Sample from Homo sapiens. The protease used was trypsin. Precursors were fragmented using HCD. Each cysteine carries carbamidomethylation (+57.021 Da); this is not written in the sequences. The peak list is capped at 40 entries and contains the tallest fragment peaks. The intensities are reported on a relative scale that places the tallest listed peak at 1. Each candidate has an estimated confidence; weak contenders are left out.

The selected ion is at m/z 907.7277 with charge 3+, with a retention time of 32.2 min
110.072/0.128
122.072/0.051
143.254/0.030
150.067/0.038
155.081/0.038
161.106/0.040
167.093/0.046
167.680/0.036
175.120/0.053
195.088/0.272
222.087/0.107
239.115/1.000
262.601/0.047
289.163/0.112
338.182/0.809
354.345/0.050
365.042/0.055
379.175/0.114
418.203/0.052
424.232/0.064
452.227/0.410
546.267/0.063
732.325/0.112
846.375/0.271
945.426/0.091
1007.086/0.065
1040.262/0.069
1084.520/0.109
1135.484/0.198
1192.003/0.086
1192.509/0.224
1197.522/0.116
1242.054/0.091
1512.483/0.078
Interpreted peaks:
175.120 → y1
289.163 → y2
418.203 → y3
546.267 → y4
732.325 → y6
846.375 → y7
1192.003 → y20(2+)
239.115 → b2
338.182 → b3
452.227 → b4
424.232 → a4
110.072 → imm. H
1192.509 → y20(2+) iso1
Top candidate: THVNPMDEEENEVNHVNGEQENR via the M+1 peak
ID confidence: 0.70
Alternative assignments: THVNPMDEEENEVN[Deamidated]HVNGEQENR, probability 0.15
Measured neutral mass: 2720.161 Da (M+1 peak)